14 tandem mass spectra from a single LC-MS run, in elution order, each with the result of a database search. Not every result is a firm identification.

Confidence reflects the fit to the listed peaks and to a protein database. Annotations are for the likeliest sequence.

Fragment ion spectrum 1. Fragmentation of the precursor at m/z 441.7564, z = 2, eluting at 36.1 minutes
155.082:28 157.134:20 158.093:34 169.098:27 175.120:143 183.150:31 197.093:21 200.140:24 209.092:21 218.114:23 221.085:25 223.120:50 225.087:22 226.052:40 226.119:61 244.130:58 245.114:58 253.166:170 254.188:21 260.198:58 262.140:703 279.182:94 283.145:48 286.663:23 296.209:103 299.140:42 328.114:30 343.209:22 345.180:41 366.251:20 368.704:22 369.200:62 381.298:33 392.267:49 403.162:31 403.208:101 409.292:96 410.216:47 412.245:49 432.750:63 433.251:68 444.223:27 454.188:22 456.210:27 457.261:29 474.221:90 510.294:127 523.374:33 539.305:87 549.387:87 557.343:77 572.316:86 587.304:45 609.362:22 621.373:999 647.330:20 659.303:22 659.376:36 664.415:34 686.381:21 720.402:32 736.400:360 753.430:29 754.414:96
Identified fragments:
m/z 244.130: y2-H2O+
m/z 245.114: y2-NH3+
m/z 262.140: y2+
m/z 279.182: b2-NH3+
m/z 296.209: b2+
m/z 328.114: internal PDD
m/z 368.704: b6++
m/z 381.298: a3+
m/z 392.267: b3-NH3+
m/z 409.292: b3+
m/z 432.750: prec-H2O++
m/z 433.251: prec-H2O++ isotope
m/z 456.210: y4-H2O+
m/z 474.221: y4+
m/z 587.304: y5+
m/z 621.373: b5+
m/z 736.400: b6+
Candidate: [+26.0157]-IRIPDDK (0.90)
Monoisotopic mass: 881.4971 Da
Explained intensity: 57%
Protein's organism: Chlamydomonas reinhardtii
Measured neutral mass: 881.498 Da

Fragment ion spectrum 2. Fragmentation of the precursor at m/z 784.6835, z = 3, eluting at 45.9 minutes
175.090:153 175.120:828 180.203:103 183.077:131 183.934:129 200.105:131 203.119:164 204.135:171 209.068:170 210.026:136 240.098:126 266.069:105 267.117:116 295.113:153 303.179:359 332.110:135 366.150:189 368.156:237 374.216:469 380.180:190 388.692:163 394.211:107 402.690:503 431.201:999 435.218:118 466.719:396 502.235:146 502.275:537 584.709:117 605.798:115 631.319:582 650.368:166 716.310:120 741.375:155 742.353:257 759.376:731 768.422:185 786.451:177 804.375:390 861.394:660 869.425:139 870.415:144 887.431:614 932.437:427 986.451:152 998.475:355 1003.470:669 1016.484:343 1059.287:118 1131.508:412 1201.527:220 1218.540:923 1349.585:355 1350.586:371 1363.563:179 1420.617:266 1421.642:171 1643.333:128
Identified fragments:
m/z 175.120: y1+
m/z 183.077: internal AE[-18.0106]
m/z 200.105: internal AQ
m/z 267.117: a2+
m/z 295.113: b2+
m/z 303.179: y2+
m/z 332.110: internal SDE
m/z 366.150: b3+
m/z 374.216: y3+
m/z 402.690: b7++
m/z 431.201: b8++
m/z 435.218: y7-H2O++
m/z 466.719: b9++
m/z 502.235: b10++
m/z 502.275: y4+
m/z 631.319: y5+
m/z 742.353: y6-NH3+
m/z 759.376: y6+
m/z 804.375: b7+
m/z 861.394: b8+
m/z 869.425: y7-H2O+
m/z 870.415: y7-NH3+
m/z 887.431: y7+
m/z 932.437: b9+
m/z 986.451: b10-NH3+
m/z 998.475: y8-H2O+
m/z 1003.470: b10+
m/z 1016.484: y8+
m/z 1131.508: y9+
m/z 1218.540: y10+
m/z 1349.585: y11+
m/z 1350.586: y11+ isotope
m/z 1420.617: y12+
Candidate: M[+15.9949]FAE[-18.0106]AQKGAAMSDEQQEQAQR (0.80)
Measured neutral mass: 2351.029 Da

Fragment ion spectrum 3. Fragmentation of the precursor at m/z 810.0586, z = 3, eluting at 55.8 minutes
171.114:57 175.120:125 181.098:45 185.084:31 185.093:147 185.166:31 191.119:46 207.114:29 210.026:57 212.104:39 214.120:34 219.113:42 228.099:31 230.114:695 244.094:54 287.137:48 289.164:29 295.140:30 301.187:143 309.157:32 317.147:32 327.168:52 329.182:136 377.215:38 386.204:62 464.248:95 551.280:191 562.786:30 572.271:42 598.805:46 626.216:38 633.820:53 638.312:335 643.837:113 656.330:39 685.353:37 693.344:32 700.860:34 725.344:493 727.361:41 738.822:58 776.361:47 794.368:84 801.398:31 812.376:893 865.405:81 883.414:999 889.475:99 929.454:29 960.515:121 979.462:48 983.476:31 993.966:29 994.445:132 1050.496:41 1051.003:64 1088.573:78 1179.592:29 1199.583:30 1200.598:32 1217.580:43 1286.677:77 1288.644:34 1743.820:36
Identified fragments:
m/z 171.114: internal AV
m/z 175.120: y1+
m/z 212.104: b3-H2O+
m/z 214.120: internal VGG
m/z 230.114: b3+
m/z 244.094: internal GGE
m/z 301.187: a4+
m/z 317.147: internal SSAA
m/z 329.182: b4+
m/z 377.215: y3+
m/z 386.204: b5+
m/z 464.248: y4+
m/z 551.280: y5+
m/z 572.271: b7+
m/z 638.312: y6+
m/z 685.353: b8+
m/z 725.344: y7+
m/z 794.368: y8-H2O+
m/z 812.376: y8+
m/z 865.405: y9-H2O+
m/z 883.414: y9+
m/z 994.445: y10+
m/z 1050.496: y22++
m/z 1051.003: y22++ isotope
m/z 1743.820: y18+
Candidate: SAAVGGELKSSAAAAYE[-18.0106]ASSSSSTTR (0.75)
Measured neutral mass: 2427.154 Da

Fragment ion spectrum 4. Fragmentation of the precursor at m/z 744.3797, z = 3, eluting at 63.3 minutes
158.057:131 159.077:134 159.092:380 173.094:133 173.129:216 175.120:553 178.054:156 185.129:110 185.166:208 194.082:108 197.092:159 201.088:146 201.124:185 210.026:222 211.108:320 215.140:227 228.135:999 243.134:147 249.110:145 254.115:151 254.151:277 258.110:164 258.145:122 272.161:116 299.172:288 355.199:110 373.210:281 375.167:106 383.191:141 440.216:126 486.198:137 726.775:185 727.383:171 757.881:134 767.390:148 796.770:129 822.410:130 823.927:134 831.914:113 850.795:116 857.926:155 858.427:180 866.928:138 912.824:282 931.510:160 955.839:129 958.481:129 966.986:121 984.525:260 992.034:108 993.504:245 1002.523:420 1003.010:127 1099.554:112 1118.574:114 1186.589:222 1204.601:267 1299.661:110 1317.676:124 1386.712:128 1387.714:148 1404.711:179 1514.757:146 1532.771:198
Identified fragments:
m/z 159.077: internal AS
m/z 159.092: W immonium
m/z 173.094: internal AE-CO
m/z 173.129: internal SL-CO
m/z 185.129: internal LA
m/z 201.088: internal AE
m/z 201.124: internal SL
m/z 211.108: b2-NH3+
m/z 228.135: b2+
m/z 254.151: internal ASL-H2O
m/z 258.110: internal AEG
m/z 258.145: y2-H2O+
m/z 272.161: internal ASL
m/z 299.172: b3+
m/z 355.199: y3-H2O+
m/z 373.210: y3+
m/z 757.881: y14-H2O++
m/z 822.410: y15-H2O++
m/z 857.926: y16-H2O++
m/z 858.427: y16-NH3++
m/z 866.928: y16++
m/z 931.510: y7+
m/z 958.481: y18-NH3++
m/z 966.986: y18++
m/z 984.525: y8-H2O+
m/z 993.504: y19-H2O++
m/z 1099.554: y9-H2O+
m/z 1186.589: y10-H2O+
m/z 1204.601: y10+
m/z 1299.661: y11-H2O+
m/z 1317.676: y11+
m/z 1386.712: y12-H2O+
m/z 1387.714: y12-H2O+ isotope
m/z 1404.711: y12+
m/z 1514.757: y14-H2O+
m/z 1532.771: y14+
Candidate: VQASLAEGASLSDAW[+15.9949]SRIPEK (0.75)
Measured neutral mass: 2230.117 Da

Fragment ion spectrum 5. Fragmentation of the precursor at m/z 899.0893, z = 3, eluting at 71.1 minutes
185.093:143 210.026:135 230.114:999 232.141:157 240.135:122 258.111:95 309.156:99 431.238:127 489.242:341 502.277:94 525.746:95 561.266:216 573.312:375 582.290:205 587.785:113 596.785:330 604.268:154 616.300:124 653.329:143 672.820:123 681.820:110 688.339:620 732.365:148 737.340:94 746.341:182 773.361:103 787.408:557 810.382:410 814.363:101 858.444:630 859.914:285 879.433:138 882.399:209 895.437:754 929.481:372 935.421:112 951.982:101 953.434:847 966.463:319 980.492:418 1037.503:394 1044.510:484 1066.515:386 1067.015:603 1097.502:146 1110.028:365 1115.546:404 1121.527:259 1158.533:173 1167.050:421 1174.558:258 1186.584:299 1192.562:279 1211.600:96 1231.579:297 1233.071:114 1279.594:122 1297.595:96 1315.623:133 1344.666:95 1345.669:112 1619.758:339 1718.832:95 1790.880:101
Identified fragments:
m/z 230.114: internal AAS
m/z 240.135: internal APA
m/z 258.111: internal AAD
m/z 431.238: y4+
m/z 502.277: y5+
m/z 525.746: b12++
m/z 561.266: b13++
m/z 573.312: y6+
m/z 582.290: b6-H2O+
m/z 587.785: b14-H2O++
m/z 596.785: b14++
m/z 653.329: b7-H2O+
m/z 681.820: b16-H2O++
m/z 688.339: y7+
m/z 746.341: b17-H2O++
m/z 787.408: y8+
m/z 858.444: y9+
m/z 882.399: b10+
m/z 929.481: y10+
m/z 935.421: b11-H2O+
m/z 953.434: b11+
m/z 1044.510: y11+
m/z 1097.502: b25++
m/z 1115.546: y12+
m/z 1121.527: b13+
m/z 1174.558: b14-H2O+
m/z 1186.584: y13+
m/z 1192.562: b14+
m/z 1279.594: b15+
m/z 1315.623: y14+
Candidate: EAAEAKAGGD[-18.0106]APAASTEAADAAVDAANAAR (0.30) / EAAE[-18.0106]AKAGGDAPAASTEAADAAVDAANAAR (0.25) / E[-18.0106]AAEAKAGGDAPAASTEAADAAVDAANAAR (0.25)
Localization is not certain.
Protein's organism: Chlamydomonas reinhardtii
Measured neutral mass: 2694.246 Da

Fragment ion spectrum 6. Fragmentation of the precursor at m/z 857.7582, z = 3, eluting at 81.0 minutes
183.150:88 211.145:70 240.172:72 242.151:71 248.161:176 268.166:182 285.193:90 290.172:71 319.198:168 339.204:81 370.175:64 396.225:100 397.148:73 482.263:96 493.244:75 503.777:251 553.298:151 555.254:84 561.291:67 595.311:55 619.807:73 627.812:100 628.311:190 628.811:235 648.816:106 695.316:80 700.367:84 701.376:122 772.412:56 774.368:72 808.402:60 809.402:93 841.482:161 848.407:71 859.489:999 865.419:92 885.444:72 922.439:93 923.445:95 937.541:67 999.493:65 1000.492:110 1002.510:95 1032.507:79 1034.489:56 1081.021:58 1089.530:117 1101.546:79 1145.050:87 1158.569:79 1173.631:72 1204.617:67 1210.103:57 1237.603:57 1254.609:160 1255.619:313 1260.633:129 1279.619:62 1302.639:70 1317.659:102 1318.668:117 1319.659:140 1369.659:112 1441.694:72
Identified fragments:
m/z 240.172: a3+
m/z 248.161: y2+
m/z 268.166: b3+
m/z 319.198: y3+
m/z 339.204: internal PLQ
m/z 370.175: internal NPGT
m/z 396.225: b4+
m/z 397.148: internal SDH[+57.0215]
m/z 482.263: y4+
m/z 493.244: b5-NH3+
m/z 553.298: y5+
m/z 555.254: internal PGTNNA
m/z 627.812: y12++
m/z 700.367: y6+
m/z 865.419: y16-NH3++
m/z 885.444: y8+
m/z 922.439: y17-H2O++
m/z 999.493: y9+
m/z 1237.603: y12-NH3+
m/z 1254.609: y12+
m/z 1317.659: b12+
m/z 1318.668: b12+ isotope
Candidate: GPLQNLSDH[+57.0215]LANPGTNNAFAYATK (0.30) / GPLQNLSD[+57.0215]HLANPGTNNAFAYATK (0.10)
Localization is not certain.
Measured neutral mass: 2570.253 Da

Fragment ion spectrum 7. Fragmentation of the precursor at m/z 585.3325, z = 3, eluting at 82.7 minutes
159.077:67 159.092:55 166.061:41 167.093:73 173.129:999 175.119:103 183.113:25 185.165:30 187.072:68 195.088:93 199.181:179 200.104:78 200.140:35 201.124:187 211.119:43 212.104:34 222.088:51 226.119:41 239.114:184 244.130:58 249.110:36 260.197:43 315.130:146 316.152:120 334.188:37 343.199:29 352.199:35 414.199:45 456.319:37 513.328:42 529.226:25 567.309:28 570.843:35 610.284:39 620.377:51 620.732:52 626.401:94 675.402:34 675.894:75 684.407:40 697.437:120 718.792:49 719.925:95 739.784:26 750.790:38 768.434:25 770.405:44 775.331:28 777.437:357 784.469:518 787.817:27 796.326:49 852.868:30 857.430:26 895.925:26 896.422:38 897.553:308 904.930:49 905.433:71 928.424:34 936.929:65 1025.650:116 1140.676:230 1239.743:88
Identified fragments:
m/z 159.077: internal SA
m/z 173.129: a2+
m/z 175.119: y1+
m/z 183.113: b2-H2O+
m/z 187.072: internal DA
m/z 200.104: internal AQ
m/z 200.140: y3-NH3++
m/z 201.124: b2+
m/z 244.130: internal DK
m/z 315.130: internal DAQ
m/z 316.152: b3+
m/z 343.199: internal VDK
m/z 414.199: internal DAQV
m/z 513.328: y9++
m/z 570.843: y10++
m/z 620.377: y11++
m/z 626.401: y5+
m/z 675.402: y12-H2O++
m/z 675.894: y12-NH3++
m/z 684.407: y12++
m/z 697.437: y6+
m/z 719.925: y13++
m/z 768.434: y14-H2O++
m/z 777.437: y14++
m/z 784.469: y7+
m/z 897.553: y8+
m/z 1025.650: y9+
m/z 1140.676: y10+
m/z 1239.743: y11+
Candidate: SLDAQVDKISAE[-18.0106]VLKR (0.85)
Monoisotopic mass: 1752.9734 Da
Explained intensity: 70%
Protein's organism: Chlamydomonas reinhardtii
Measured neutral mass: 1752.976 Da

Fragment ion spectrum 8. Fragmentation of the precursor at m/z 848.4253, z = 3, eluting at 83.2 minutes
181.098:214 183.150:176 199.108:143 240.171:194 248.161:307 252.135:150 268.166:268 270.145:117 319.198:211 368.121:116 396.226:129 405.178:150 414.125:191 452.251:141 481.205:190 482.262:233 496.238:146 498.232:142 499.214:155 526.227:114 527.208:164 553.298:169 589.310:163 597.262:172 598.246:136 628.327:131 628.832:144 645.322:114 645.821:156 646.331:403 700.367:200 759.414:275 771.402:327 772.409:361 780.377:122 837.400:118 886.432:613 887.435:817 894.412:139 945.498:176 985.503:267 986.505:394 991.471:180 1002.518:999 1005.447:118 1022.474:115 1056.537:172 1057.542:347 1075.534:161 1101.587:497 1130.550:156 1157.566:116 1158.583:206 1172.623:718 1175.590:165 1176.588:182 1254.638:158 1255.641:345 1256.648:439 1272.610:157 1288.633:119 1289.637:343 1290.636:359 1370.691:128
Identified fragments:
m/z 240.171: a3+
m/z 248.161: y2+
m/z 268.166: b3+
m/z 319.198: y3+
m/z 396.226: b4+
Candidate: GPIQNLDDHLSNPGVNNAFAFATK with an M+3 precursor (0.25)
Measured neutral mass: 2542.254 Da (M+3 peak)

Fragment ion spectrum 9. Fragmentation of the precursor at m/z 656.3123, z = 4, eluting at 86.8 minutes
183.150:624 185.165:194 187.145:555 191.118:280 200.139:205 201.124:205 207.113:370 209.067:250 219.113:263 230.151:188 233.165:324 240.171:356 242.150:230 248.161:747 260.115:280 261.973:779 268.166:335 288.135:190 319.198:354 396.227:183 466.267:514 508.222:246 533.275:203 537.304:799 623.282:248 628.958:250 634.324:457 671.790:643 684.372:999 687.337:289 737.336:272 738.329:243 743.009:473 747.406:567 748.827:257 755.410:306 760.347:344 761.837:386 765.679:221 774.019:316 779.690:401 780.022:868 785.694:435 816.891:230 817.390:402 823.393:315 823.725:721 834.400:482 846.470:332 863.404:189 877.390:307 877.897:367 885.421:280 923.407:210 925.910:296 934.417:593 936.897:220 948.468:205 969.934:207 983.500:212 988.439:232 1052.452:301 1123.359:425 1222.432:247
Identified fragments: nothing assigned
Candidate: unidentified
Measured neutral mass: 2621.220 Da

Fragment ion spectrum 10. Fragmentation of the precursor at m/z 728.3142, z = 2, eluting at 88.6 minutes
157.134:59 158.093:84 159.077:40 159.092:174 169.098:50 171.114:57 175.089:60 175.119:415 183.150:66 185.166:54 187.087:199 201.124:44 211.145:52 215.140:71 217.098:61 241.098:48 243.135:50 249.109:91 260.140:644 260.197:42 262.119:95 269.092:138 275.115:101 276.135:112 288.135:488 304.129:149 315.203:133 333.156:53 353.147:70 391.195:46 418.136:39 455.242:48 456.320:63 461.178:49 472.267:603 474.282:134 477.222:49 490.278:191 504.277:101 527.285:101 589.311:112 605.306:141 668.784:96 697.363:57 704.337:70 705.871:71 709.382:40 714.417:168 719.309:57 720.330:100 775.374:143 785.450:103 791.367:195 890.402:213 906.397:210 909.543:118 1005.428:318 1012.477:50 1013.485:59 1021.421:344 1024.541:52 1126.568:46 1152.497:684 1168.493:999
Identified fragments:
m/z 158.093: y1-NH3+
m/z 159.092: W immonium
m/z 175.119: y1+
m/z 260.140: a2+
m/z 288.135: b2+
m/z 472.267: y3-H2O+
m/z 490.278: y3+
m/z 605.306: y4+
m/z 668.784: y10-H2O++
m/z 719.309: prec-H2O++
m/z 720.330: y5+
m/z 791.367: y6+
m/z 906.397: y7+
m/z 1021.421: y8+
m/z 1168.493: y9+
Candidate: TWFDDADDW[+15.9949]LR (0.50) / TW[+15.9949]FDDADDWLR (0.15)
Localization is not certain.
Measured neutral mass: 1454.614 Da

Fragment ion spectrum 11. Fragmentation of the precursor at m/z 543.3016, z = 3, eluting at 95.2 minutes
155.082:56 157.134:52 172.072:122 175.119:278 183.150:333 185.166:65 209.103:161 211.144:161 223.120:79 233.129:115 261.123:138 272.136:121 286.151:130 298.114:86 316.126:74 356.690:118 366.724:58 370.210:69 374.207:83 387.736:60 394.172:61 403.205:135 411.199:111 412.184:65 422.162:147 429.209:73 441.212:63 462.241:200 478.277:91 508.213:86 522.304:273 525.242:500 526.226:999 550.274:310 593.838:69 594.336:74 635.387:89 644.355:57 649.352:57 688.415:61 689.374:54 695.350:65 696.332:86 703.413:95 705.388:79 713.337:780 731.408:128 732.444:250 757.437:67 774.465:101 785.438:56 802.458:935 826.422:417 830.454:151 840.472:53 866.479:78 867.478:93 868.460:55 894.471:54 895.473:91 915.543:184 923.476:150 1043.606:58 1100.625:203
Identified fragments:
m/z 172.072: b2+
m/z 175.119: y1+
m/z 272.136: y4-H2O++
m/z 286.151: y2+
m/z 298.114: b4-H2O+
m/z 316.126: b4+
m/z 411.199: b5-H2O+
m/z 412.184: b5-NH3+
m/z 429.209: b5+
m/z 522.304: y9++
m/z 695.350: b9-H2O+
m/z 696.332: b9-NH3+
m/z 757.437: y15++
m/z 785.438: y6-NH3+
m/z 802.458: y6+
m/z 915.543: y7+
m/z 1043.606: y9+
m/z 1100.625: y10+
Candidate: NGGSLVGGAIKLFQE[-18.0106]R (0.85)
Monoisotopic mass: 1626.8842 Da
Explained intensity: 29%
Protein's organism: Chlamydomonas reinhardtii
Measured neutral mass: 1626.883 Da

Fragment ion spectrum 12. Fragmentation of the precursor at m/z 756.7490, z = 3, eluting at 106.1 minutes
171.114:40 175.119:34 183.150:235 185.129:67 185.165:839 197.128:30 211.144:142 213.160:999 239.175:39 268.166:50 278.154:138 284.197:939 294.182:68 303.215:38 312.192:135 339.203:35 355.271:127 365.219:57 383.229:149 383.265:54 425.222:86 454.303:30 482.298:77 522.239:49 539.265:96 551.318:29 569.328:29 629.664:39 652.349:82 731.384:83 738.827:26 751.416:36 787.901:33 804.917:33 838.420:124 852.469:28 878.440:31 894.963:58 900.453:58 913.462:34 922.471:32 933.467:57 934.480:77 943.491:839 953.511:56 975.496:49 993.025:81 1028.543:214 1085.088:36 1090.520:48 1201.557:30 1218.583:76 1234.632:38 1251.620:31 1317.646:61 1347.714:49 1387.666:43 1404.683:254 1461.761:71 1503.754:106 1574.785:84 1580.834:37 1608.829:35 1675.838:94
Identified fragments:
m/z 171.114: internal AV
m/z 183.150: internal PL-CO
m/z 185.129: internal LA
m/z 185.165: a2+
m/z 197.128: internal VP
m/z 211.144: internal PL
m/z 213.160: b2+
m/z 268.166: internal AVP
m/z 278.154: y2+
m/z 284.197: b3+
m/z 294.182: internal PLT-H2O
m/z 312.192: internal PLT
m/z 355.271: a4+
m/z 383.229: internal PLTA
m/z 383.265: b4+
m/z 425.222: y3+
m/z 482.298: internal PLTAV
m/z 522.239: y4-NH3+
m/z 539.265: y4+
m/z 569.328: internal PLTAVS
m/z 652.349: y5+
m/z 751.416: y6+
m/z 787.901: y14++
m/z 838.420: y15++
m/z 852.469: y7+
m/z 894.963: y16++
m/z 934.480: y17-H2O++
m/z 943.491: y17++
m/z 953.511: y8+
m/z 993.025: y18++
m/z 1028.543: y19++
m/z 1085.088: y20++
m/z 1090.520: y9+
m/z 1201.557: y10-NH3+
m/z 1218.583: y10+
m/z 1317.646: y11+
m/z 1387.666: y12-NH3+
m/z 1404.683: y12+
m/z 1503.754: y13+
m/z 1574.785: y14+
m/z 1675.838: y15+
Candidate: VLAVPLTAVSVQDTTVLNFMK with a sodium ion in place of a proton (+21.982 Da); the site is not settled (0.90)
Protein's organism: Chlamydomonas reinhardtii
Measured neutral mass: 2267.225 Da

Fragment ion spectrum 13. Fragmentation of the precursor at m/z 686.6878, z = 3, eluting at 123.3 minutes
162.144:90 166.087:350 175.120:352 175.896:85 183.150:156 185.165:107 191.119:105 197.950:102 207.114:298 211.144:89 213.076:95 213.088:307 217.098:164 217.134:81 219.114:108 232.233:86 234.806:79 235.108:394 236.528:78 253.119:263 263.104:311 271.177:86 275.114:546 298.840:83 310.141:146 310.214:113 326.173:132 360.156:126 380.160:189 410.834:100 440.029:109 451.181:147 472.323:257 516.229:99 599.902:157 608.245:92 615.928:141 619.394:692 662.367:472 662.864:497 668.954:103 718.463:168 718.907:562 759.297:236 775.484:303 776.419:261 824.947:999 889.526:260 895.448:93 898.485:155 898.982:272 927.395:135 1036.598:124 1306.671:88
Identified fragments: nothing assigned
Candidate: no confident match
Measured neutral mass: 2057.042 Da

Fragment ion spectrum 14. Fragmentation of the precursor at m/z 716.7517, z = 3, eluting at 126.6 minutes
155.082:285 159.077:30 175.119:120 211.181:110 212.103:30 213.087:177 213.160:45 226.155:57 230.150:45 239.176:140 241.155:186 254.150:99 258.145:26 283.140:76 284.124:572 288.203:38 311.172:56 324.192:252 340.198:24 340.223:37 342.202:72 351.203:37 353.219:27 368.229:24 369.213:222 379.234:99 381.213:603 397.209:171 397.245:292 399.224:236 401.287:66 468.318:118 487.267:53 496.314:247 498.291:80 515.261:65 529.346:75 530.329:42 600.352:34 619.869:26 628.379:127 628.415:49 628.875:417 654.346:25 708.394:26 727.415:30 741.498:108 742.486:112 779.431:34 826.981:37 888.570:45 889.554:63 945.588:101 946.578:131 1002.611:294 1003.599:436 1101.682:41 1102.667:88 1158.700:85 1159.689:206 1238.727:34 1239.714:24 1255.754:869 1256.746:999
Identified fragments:
m/z 155.082: internal PG
m/z 159.077: internal TG
m/z 175.119: y1+
m/z 211.181: a2+
m/z 213.087: internal PD
m/z 213.160: internal IV
m/z 239.176: b2+
m/z 254.150: internal GVP
m/z 258.145: internal VTG
m/z 284.124: internal PDA
m/z 288.203: y2+
m/z 311.172: internal PGVG
m/z 324.192: internal IVE-H2O
m/z 340.223: b3+
m/z 342.202: internal IVE
m/z 379.234: b4-H2O+
m/z 397.209: internal PDAI
m/z 397.245: b4+
m/z 401.287: y3+
m/z 468.318: a5+
m/z 496.314: b5+
m/z 515.261: internal PGVGGF
m/z 530.329: y4+
m/z 619.869: y12-H2O++
m/z 628.875: y12++
m/z 708.394: b7+
m/z 742.486: y6+
m/z 779.431: b8+
m/z 826.981: y16++
m/z 889.554: y7+
m/z 946.578: y8+
m/z 1003.599: y9+
m/z 1102.667: y10+
m/z 1159.689: y11+
m/z 1238.727: y12-H2O+
m/z 1239.714: y12-NH3+
m/z 1256.746: y12+
Candidate: [+26.0157]-IVTGVPDAIPGVGGFIVELLR (0.85)
Monoisotopic mass: 2147.2354 Da
Explained intensity: 62%
Protein's organism: Chlamydomonas reinhardtii
Measured neutral mass: 2147.233 Da

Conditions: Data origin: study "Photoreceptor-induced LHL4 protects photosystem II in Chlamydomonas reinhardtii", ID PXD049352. Sample: Chlamydomonas reinhardtii. Digested with trypsin. Measured on Orbitrap Exploris 480.